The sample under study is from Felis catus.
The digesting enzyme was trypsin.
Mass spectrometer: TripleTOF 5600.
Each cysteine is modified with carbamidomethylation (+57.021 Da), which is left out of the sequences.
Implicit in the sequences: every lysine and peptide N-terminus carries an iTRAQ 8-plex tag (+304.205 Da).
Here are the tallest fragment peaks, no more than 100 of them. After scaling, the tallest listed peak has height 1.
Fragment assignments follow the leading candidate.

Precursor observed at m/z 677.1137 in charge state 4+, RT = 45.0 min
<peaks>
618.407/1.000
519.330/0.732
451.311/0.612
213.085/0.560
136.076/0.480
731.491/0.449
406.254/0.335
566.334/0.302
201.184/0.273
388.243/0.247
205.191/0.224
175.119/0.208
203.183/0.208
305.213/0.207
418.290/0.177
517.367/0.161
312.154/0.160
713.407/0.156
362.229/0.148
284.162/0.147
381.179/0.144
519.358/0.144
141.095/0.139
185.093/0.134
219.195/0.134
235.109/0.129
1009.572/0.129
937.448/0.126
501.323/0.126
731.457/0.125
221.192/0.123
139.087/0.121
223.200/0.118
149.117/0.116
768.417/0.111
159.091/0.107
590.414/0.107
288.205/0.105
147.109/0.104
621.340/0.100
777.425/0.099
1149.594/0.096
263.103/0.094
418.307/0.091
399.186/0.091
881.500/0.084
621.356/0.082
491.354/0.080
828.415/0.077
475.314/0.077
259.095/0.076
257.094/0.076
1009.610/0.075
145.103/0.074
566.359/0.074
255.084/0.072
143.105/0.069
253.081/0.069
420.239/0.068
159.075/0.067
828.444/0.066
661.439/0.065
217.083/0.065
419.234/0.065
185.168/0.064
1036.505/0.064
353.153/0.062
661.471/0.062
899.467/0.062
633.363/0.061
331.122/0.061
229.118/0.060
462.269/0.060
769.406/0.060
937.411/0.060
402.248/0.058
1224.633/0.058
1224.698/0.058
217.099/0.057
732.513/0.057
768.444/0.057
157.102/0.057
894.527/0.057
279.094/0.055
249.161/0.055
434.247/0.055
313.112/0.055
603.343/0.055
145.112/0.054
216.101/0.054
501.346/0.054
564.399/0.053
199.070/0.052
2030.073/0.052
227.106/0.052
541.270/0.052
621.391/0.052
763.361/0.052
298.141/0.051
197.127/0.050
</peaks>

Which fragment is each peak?
451.311 y1 | 566.334 y2 | 713.407 y3 | 828.444 y4 | 899.467 y5 | 406.254 b1 | 519.330 b2 | 618.407 b3 | 731.491 b4 | 1009.572 b6 | 1224.698 b8 | 501.323 b2-H2O | 491.354 a2 | 590.414 a3 | 312.154 int(PDV) | 313.112 int(DTN-H2O) | 331.122 int(DTN) | 399.186 int(PDVS) | 136.076 imm. Y

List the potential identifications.
1. TIVLYDTNLPDVSAADFDK (confident)

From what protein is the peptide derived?
Carbohydrate kinase PfkB domain-containing protein (KHK, A0ABI7XFM4), residues 154 to 172.

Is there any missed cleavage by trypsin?
Missed cleavages: none.

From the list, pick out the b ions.
b1, b2, b3, b4, b6 and b8.

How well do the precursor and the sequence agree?
The error is -6.1 ppm, given a calculated m/z of 677.1178.